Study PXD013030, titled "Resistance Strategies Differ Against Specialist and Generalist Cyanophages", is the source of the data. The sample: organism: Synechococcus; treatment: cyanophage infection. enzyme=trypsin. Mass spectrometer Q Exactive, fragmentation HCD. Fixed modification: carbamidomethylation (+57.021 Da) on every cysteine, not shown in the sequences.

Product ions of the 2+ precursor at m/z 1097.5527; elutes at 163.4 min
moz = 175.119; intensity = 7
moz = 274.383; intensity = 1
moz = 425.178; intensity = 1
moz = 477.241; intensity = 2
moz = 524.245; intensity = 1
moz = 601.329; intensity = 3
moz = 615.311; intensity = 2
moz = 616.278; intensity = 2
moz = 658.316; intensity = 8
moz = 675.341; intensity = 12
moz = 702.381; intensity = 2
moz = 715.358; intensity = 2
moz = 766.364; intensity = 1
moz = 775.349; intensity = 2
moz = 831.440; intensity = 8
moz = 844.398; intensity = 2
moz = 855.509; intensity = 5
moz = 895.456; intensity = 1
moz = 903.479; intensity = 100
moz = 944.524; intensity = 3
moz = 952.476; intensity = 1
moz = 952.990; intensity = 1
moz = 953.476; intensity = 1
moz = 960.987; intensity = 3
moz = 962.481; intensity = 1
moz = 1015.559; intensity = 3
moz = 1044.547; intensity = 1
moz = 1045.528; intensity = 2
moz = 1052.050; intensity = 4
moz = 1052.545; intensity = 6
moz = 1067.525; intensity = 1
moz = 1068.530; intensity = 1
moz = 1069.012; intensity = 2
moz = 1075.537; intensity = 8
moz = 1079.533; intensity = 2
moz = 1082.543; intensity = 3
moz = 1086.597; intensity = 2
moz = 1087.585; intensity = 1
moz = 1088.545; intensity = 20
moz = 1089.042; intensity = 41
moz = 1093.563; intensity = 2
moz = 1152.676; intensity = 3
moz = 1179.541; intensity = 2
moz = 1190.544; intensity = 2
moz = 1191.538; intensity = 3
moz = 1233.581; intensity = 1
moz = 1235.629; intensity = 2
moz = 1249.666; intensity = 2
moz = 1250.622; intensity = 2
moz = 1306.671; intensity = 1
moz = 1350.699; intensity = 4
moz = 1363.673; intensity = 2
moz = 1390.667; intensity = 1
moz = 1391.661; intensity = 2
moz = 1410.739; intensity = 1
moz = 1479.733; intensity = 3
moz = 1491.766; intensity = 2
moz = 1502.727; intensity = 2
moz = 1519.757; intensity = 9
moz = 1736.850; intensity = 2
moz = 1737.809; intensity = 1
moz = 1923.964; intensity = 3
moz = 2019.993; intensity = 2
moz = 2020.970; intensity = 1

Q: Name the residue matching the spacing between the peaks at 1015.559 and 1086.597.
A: Gap: 71.038 | Match: alanine (A) | Residue mass: 71.037

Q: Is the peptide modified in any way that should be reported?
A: Yes, report deamidation on N3.

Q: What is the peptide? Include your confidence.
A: CLN(+0.98)GLRETYAALGVPTGSASR
Confidence: 99%

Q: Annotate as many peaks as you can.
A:
  175.119 y1
  477.241 y5
  675.341 y7
  831.440 y9
  944.524 y10
  1015.559 y11
  1086.597 y12
  1249.666 y13
  1350.699 y14
  1479.733 y15
  903.479 y18(2+)
  960.987 y19(2+)
  715.358 b6
  844.398 b7
  1179.541 b10
  1363.673 b12
  1519.757 b14
  2019.993 b20
  658.316 y7-NH3
  952.476 y19-NH3(2+)
  1233.581 b11-NH3
  1502.727 b14-NH3
  1491.766 a14
  1088.545 p-H2O(2+)
  1089.042 p-NH3(2+)